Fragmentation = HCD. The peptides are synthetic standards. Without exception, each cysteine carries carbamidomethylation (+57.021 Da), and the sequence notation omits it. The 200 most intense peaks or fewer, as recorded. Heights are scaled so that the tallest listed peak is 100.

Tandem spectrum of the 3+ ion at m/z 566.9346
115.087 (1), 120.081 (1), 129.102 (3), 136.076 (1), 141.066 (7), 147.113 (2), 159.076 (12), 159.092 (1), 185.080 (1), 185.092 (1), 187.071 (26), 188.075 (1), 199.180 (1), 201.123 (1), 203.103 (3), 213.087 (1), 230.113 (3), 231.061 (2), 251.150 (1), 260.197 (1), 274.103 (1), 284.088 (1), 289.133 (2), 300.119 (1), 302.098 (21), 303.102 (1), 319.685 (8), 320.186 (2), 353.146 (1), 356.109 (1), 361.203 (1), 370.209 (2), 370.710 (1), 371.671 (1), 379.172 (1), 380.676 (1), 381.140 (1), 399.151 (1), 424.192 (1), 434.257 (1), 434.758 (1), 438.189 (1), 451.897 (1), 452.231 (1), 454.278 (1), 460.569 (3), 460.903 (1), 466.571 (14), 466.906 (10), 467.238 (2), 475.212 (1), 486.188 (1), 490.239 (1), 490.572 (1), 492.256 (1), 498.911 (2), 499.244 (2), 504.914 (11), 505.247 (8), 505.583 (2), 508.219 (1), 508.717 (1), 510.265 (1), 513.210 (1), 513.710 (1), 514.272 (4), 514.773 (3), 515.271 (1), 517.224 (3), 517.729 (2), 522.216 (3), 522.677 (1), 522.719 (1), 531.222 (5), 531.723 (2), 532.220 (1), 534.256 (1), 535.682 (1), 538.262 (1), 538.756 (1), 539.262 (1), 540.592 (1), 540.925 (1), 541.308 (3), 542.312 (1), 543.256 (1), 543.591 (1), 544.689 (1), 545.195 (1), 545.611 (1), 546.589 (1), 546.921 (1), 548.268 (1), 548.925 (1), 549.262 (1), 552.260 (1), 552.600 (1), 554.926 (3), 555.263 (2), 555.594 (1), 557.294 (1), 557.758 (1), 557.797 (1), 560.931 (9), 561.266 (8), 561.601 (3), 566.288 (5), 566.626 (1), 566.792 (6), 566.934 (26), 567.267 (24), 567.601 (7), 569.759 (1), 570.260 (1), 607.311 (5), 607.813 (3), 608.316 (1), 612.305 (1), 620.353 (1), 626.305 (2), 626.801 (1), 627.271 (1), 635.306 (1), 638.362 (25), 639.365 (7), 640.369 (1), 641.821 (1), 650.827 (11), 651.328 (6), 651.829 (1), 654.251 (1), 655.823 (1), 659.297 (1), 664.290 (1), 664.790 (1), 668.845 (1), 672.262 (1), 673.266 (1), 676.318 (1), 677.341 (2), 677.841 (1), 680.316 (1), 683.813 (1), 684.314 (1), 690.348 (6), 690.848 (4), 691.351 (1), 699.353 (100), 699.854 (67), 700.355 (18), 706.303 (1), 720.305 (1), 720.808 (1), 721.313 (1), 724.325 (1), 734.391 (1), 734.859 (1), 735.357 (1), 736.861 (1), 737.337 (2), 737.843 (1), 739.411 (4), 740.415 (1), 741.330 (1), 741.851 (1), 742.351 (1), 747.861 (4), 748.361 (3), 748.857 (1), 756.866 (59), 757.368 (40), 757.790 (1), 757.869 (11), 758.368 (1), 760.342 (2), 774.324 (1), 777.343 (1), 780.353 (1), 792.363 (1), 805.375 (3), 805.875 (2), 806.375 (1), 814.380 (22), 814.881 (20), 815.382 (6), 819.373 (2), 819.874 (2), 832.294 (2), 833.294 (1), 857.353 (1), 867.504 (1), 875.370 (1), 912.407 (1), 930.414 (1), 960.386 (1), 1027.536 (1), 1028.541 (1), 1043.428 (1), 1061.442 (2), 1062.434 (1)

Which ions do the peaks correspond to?
147.113 y1 +K, 260.197 y2 +I, 454.278 y4 +GH, 541.308 y5 +S, 638.362 y6 +P, 319.685 y6(2+), 739.411 y7 +T, 370.209 y7(2+), 867.504 y8 +K, 434.257 y8(2+), 1027.536 y9 +C, 514.272 y9(2+), 607.311 y10(2+) +W, 650.827 y11(2+) +S, 699.353 y12(2+) +P, 466.571 y12(3+), 756.866 y13(2+) +D, 504.914 y13(3+), 814.380 y14(2+) +D, 543.256 y14(3+), 187.071 b2 +AD, 302.098 b3 +D, 399.151 b4 +P, 486.188 b5 +S, 672.262 b6 +W, 832.294 b7 +C, 960.386 b8 +K, 1061.442 b9 +T, 531.222 b9(2+), 720.305 b13(2+), 129.102 y1-18, 620.353 y6-18, 361.203 y7-18(2+), 641.821 y11-18(2+), 690.348 y12-18(2+), 747.861 y13-18(2+), 805.375 y14-18(2+), 284.088 b3-18, 381.140 b4-18, 654.251 b6-18, 1043.428 b9-18, 522.216 b9-18(2+), 159.076 a2, 274.103 a3, 560.931 prec-18(3+), 566.934 prec(3+), 185.092 int(PS), 213.087 int(DP), 231.061 int(DD), 251.150 int(HI), 289.133 int(CK), 300.119 int(DPS), 379.172 int(PSGH), 475.212 int(WCK), 492.256 int(PSGHI), 659.297 int(PSWCK), 760.342 int(PSWCKT), 159.092 immonium W, 188.075 b2+i, 303.102 b3+i, 320.186 y6(2+)+i, 370.710 y7(2+)+i, 434.758 y8(2+)+i, 466.906 y12(3+)+i, 467.238 y12(3+)+2i, 505.247 y13(3+)+i, 505.583 y13(3+)+2i, 514.773 y9(2+)+i, 515.271 y9(2+)+2i, 522.719 b9-18(2+)+i, 531.723 b9(2+)+i, 532.220 b9(2+)+2i, 542.312 y5+i, 543.591 y14(3+)+i, 561.266 prec-18(3+)+i, 561.601 prec-18(3+)+2i, 567.267 prec(3+)+i, 567.601 prec(3+)+2i, 607.813 y10(2+)+i, 608.316 y10(2+)+2i, 639.365 y6+i, 640.369 y6+2i, 651.328 y11(2+)+i, 651.829 y11(2+)+2i, 673.266 b6+i, 690.848 y12-18(2+)+i, 691.351 y12-18(2+)+2i, 699.854 y12(2+)+i, 700.355 y12(2+)+2i, 720.808 b13(2+)+i, 721.313 b13(2+)+2i, 740.415 y7+i, 748.361 y13-18(2+)+i, 748.857 y13-18(2+)+2i, 757.368 y13(2+)+i, 757.869 y13(2+)+2i, 758.368 y13(2+)+3i, 805.875 y14-18(2+)+i, 806.375 y14-18(2+)+2i, 814.881 y14(2+)+i, 815.382 y14(2+)+2i, 833.294 b7+i, 1028.541 y9+i

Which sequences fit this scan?
ADDPSWCKTPSGHIK, 0.99